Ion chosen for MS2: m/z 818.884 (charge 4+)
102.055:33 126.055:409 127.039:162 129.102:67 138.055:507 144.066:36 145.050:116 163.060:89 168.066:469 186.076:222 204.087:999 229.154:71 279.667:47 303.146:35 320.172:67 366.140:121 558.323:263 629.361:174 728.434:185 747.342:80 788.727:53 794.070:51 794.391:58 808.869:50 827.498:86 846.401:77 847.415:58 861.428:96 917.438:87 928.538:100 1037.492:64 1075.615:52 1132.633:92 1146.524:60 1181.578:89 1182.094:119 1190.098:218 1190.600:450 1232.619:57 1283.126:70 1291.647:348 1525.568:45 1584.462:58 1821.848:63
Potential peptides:
#1 YRPENSVAN[+892.3172]DTGFTVVAPGKEK with an M+1 precursor - 90%
Modified residues: an N-glycan of composition HexNAc2Hex3 on N9
Elemental formula: C138H219N31O60
Cleavages seen: 12 of 21
Protein match: Cathepsin L2 (CTSV, O60911)
Location: 213-234
Protein's organism: Homo sapiens
Order taken from the database: Y1-R2, P3-S6, N9-D10, P18-K22
Identified fragments:
102.055,imm. E
129.102,y(1)-H2O
138.055,HexNAc fragment oxonium
144.066,HexNAc fragment oxonium
168.066,HexNAc-2H2O oxonium
186.076,HexNAc-H2O oxonium
204.087,HexNAc oxonium
279.667,y(5)++
303.146,b(2)-NH3
320.172,b(2)
366.140,HexHexNAc oxonium
558.323,y(5)
629.361,y(6)
728.434,y(7)
747.342,b(6)
827.498,y(8)
846.401,b(7)
861.428,Y1+++
917.438,b(8)
928.538,y(9)
1075.615,y(10)
1132.633,y(11)
1146.524,b(10)
1190.098,Y0++
1190.600,Y0++ M+1
1291.647,Y1++
1821.848,b(17)

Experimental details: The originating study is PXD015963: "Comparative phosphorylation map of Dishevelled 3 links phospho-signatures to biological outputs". Source organism: Homo sapiens. Conditions of this sample: strain: HEK293T; material: cells, anti-FLAG immunoprecipitate (DVL3 gel band); genotype: FLAG-DVL3 overexpression; treatment: Aurora A co-expression; extract: TiO2 phosphopeptide enrichment. Protease for the digest: trypsin. Fragmentation: HCD; instrument: LTQ Orbitrap Elite.